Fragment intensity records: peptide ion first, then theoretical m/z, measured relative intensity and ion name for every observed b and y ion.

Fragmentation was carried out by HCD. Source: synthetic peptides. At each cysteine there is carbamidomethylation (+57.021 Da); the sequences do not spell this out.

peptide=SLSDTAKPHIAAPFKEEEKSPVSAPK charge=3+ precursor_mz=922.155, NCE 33
{147.113, 141} (y1)
{201.123, 344} (b2)
{244.166, 1000} (y2)
{251.155, 43} (y5(2+))
{288.155, 49} (b3)
{315.203, 160} (y3)
{402.235, 180} (y4)
{403.182, 80} (b4)
{469.241, 164} (b9(2+))
{504.230, 128} (b5)
{525.783, 68} (b10(2+))
{561.301, 70} (b11(2+))
{575.267, 106} (b6)
{596.820, 96} (b12(2+))
{598.356, 255} (y6)
{664.856, 67} (y12(2+))
{685.388, 247} (y7)
{703.362, 59} (b7)
{738.391, 36} (y13(2+))
{782.928, 40} (b15(2+))
{786.917, 149} (y14(2+))
{813.483, 126} (y8)
{822.436, 69} (y15(2+))
{847.449, 52} (b16(2+))
{857.954, 51} (y16(2+))
{914.496, 91} (y17(2+))
{937.474, 133} (b9)
{942.525, 94} (y9)
{976.492, 65} (b18(2+))
{983.026, 44} (y18(2+))
{1031.552, 264} (y19(2+))
{1050.558, 65} (b10)
{1071.568, 104} (y10)
{1095.599, 42} (y20(2+))
{1121.595, 82} (b11)
{1192.632, 185} (b12)
{1200.611, 146} (y11)
{1572.827, 117} (y14)

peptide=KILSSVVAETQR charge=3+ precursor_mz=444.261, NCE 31
{175.119, 136} (y1)
{202.616, 5} (y3(2+))
{242.186, 10} (b2)
{267.138, 3} (y4(2+))
{302.656, 9} (y5(2+))
{303.178, 51} (y2)
{314.705, 3} (b6(2+))
{355.270, 24} (b3)
{364.239, 4} (b7(2+))
{404.225, 353} (y3)
{442.302, 16} (b4)
{529.334, 176} (b5)
{533.268, 452} (y4)
{545.299, 11} (y10(2+))
{601.841, 7} (y11(2+))
{604.305, 1000} (y5)
{628.403, 479} (b6)
{703.373, 230} (y6)
{727.471, 91} (b7)
{798.508, 20} (b8)
{802.442, 4} (y7)

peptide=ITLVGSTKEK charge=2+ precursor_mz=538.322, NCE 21
{147.113, 43} (y1)
{215.139, 476} (b2)
{276.155, 29} (y2)
{328.223, 144} (b3)
{427.292, 251} (b4)
{431.256, 748} (y8(2+))
{481.779, 549} (y9(2+))
{592.330, 134} (y5)
{649.352, 1000} (y6)
{748.420, 674} (y7)
{861.504, 845} (y8)
{929.530, 116} (b9)
{962.552, 160} (y9)

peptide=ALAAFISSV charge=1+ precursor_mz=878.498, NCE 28
{185.128, 56} (b2)
{205.118, 53} (y2)
{256.166, 232} (b3)
{292.150, 89} (y3)
{327.203, 454} (b4)
{405.234, 45} (y4)
{474.271, 1000} (b5)
{552.303, 80} (y5)
{587.355, 274} (b6)
{623.340, 20} (y6)
{674.387, 91} (b7)
{761.419, 32} (b8)

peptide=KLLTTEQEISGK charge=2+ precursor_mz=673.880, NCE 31
{147.113, 404} (y1)
{204.134, 220} (y2)
{242.186, 276} (b2)
{291.166, 624} (y3)
{355.270, 211} (b3)
{404.250, 194} (y4)
{456.318, 109} (b4)
{553.290, 179} (y10(2+))
{790.394, 178} (y7)
{891.442, 327} (y8)
{992.490, 675} (y9)
{1105.573, 1000} (y10)
{1218.658, 360} (y11)

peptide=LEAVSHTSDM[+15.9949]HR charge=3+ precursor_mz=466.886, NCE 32
{175.119, 291} (y1)
{243.134, 695} (b2)
{312.178, 87} (y2)
{314.171, 94} (b3)
{381.664, 56} (y6(2+))
{450.193, 445} (y7(2+))
{459.213, 243} (y3)
{493.709, 760} (y8(2+))
{543.243, 284} (y9(2+))
{544.240, 31} (b10(2+))
{574.240, 56} (y4)
{578.762, 1000} (y10(2+))
{643.283, 562} (y11(2+))
{661.272, 439} (y5)
{762.320, 862} (y6)
{899.379, 211} (y7)
{986.411, 236} (y8)

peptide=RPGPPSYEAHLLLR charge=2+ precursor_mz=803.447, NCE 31
{175.119, 1000} (y1)
{546.765, 785} (b10(2+))
{603.307, 816} (b11(2+))
{648.359, 267} (y11(2+))
{659.849, 415} (b12(2+))
{716.391, 310} (b13(2+))
{722.467, 459} (y6)
{725.396, 270} (y13(2+))
{884.426, 280} (b8)
{955.463, 334} (b9)
{1092.522, 218} (b10)
{1295.711, 238} (y11)
{1431.774, 407} (b13)
{1449.785, 693} (y13)

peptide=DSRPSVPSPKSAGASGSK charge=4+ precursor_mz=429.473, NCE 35
{147.113, 1000} (y1)
{203.066, 65} (b2)
{234.145, 98} (y2)
{272.130, 100} (b5(2+))
{291.166, 91} (y3)
{321.664, 29} (b6(2+))
{358.524, 194} (y12(3+))
{359.167, 118} (b3)
{370.190, 30} (b7(2+))
{378.198, 148} (y4)
{396.714, 114} (y9(2+))
{445.241, 633} (y10(2+))
{488.757, 316} (y11(2+))
{506.257, 170} (y6)
{537.283, 314} (y12(2+))
{543.252, 584} (b5)
{577.294, 113} (y7)
{642.321, 251} (b6)
{664.326, 318} (y8)
{792.421, 75} (y9)
{889.474, 87} (y10)
{976.506, 40} (y11)

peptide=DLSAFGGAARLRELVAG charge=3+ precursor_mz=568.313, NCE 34
{147.076, 22} (y2)
{229.118, 171} (b2)
{246.145, 4} (y3)
{316.150, 39} (b3)
{387.187, 6} (b4)
{457.283, 1} (y8(2+))
{492.801, 3} (y9(2+))
{528.320, 5} (y10(2+))
{556.830, 23} (y11(2+))
{585.341, 192} (y12(2+))
{644.373, 3} (y6)
{658.875, 313} (y13(2+))
{672.855, 3} (b13(2+))
{694.394, 246} (y14(2+))
{729.397, 27} (b14(2+))
{737.910, 1000} (y15(2+))
{757.457, 4} (y7)
{778.931, 9} (b15(2+))
{794.452, 5} (y16(2+))
{814.449, 3} (b16(2+))

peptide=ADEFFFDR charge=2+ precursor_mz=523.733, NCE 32
{175.119, 299} (y1)
{187.071, 614} (b2)
{290.146, 146} (y2)
{292.645, 73} (y4(2+))
{316.114, 294} (b3)
{366.179, 19} (y5(2+))
{437.214, 547} (y3)
{463.182, 35} (b4)
{584.283, 1000} (y4)
{610.251, 5} (b5)
{731.351, 737} (y5)
{860.394, 403} (y6)
{975.421, 127} (y7)

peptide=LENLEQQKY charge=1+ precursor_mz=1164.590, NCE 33
{243.134, 256} (b2)
{310.176, 210} (y2)
{357.177, 1000} (b3)
{438.235, 106} (y3)
{470.261, 331} (b4)
{566.293, 185} (y4)
{599.304, 355} (b5)
{695.336, 195} (y5)
{727.362, 216} (b6)
{808.420, 87} (y6)
{855.421, 156} (b7)
{922.463, 142} (y7)
{983.516, 57} (b8)
{1051.505, 27} (y8)

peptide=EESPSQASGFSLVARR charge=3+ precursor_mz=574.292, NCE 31
{175.119, 56} (y1)
{259.092, 102} (b2)
{346.124, 15} (b3)
{351.224, 6} (y6(2+))
{402.257, 6} (y3)
{424.759, 9} (y7(2+))
{453.269, 72} (y8(2+))
{496.785, 255} (y9(2+))
{501.326, 4} (y4)
{532.304, 547} (y10(2+))
{596.333, 378} (y11(2+))
{639.849, 746} (y12(2+))
{688.376, 1000} (y13(2+))
{731.892, 701} (y14(2+))
{796.413, 42} (y15(2+))

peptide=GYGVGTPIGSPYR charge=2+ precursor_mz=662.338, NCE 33
{175.119, 41} (y1)
{221.092, 174} (b2)
{278.114, 375} (b3)
{377.182, 34} (b4)
{395.216, 114} (y7(2+))
{434.203, 14} (b5)
{435.235, 81} (y3)
{445.740, 15} (y8(2+))
{522.267, 39} (y4)
{535.251, 21} (b6)
{579.289, 186} (y5)
{692.373, 60} (y6)
{789.425, 1000} (y7)
{890.473, 111} (y8)
{947.495, 665} (y9)
{1046.563, 39} (y10)
{1103.584, 116} (y11)